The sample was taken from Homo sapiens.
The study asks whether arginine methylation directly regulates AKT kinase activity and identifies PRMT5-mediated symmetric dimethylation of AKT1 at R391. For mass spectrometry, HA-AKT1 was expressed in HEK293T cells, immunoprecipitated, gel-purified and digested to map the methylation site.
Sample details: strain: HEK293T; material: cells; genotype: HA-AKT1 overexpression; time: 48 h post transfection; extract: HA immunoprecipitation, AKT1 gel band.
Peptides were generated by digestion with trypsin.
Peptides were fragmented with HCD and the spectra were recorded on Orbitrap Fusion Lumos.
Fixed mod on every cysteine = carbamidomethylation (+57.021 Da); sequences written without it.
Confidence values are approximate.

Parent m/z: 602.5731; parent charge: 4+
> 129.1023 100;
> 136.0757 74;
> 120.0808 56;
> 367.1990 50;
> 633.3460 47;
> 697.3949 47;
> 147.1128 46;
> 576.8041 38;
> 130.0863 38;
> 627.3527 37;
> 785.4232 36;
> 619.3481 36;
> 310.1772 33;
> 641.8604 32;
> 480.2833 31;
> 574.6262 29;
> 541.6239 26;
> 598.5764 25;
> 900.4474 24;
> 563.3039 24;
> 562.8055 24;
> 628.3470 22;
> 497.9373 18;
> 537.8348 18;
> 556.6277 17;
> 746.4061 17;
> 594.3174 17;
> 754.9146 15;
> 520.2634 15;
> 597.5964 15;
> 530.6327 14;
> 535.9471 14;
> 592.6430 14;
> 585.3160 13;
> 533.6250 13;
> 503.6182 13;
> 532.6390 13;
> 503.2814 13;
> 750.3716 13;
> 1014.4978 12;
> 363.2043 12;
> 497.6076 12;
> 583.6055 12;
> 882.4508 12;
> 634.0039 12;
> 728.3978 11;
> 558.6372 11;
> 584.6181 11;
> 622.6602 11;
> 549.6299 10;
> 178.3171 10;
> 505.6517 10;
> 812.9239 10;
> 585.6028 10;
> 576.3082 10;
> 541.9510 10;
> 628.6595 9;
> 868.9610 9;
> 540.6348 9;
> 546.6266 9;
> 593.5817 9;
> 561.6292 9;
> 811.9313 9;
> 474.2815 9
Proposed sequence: TW[+31.9898]RPRYFLLKNDGTFIGYK
Estimated probability: 80%
Close rivals: other 20%
Precursor neutral mass: 2406.263 Da
Ions assigned: {"immonium F": 120.0808, "y_1-H2O": 129.1023, "y_1-NH3": 130.0863, "immonium Y": 136.0757, "y_1": 147.1128, "y_2": 310.1772, "y_3": 367.1990, "y_4": 480.2833, "b_11+++": 503.2814, "b_11+++ isotope": 503.6182, "b_7++": 520.2634, "b_12+++": 541.6239, "b_8++": 576.8041, "b_14+++": 594.3174, "y_5": 627.3527, "y_11++": 628.3470, "b_9++": 633.3460, "b_10++": 697.3949, "y_6": 728.3978, "y_7": 785.4232, "b_12++": 811.9313, "y_8-H2O": 882.4508, "y_8": 900.4474, "y_9": 1014.4978}